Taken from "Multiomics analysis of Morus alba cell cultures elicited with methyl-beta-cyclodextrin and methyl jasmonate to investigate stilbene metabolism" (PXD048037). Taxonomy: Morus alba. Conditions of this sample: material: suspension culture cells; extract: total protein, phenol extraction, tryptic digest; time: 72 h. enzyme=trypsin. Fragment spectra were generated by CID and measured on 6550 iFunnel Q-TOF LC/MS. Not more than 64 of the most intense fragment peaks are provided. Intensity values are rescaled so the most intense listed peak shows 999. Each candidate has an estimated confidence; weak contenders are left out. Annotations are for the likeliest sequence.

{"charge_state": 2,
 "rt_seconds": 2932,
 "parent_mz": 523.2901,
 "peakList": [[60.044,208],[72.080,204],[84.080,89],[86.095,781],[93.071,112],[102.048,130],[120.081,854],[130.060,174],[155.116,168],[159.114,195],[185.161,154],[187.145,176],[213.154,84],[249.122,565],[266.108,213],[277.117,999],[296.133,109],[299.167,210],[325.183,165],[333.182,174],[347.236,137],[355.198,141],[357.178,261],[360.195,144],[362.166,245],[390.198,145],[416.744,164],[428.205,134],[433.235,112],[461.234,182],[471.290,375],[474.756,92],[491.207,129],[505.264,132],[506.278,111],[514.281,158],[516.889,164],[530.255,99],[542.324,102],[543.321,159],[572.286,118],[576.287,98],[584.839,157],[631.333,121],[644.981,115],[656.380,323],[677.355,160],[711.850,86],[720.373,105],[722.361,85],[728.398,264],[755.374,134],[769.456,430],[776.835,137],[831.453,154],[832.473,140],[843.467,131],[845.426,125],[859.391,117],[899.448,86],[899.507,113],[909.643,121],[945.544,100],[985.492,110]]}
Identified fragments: {"y4": 471.290, "y5": 542.324, "y6": 656.380, "y7": 769.456, "b2": 277.117, "b3": 390.198, "b8": 899.448, "a2": 249.122, "p-H2O²⁺": 514.281, "internal PLN": 325.183, "Imm-K-NH3": 84.080, "Imm-L/I": 86.095, "Imm-F": 120.081}
ID: FELNAPLNK - 99%
Modifications: none; Chemical formula: C48H76N12O14; Calculated monoisotopic mass: 1044.5604 Da; Backbone bonds with an ion: 5 of 8; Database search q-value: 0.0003; Precursor neutral mass: 1044.566 Da; Order not shown by the fragments: F1-E2, P6-N8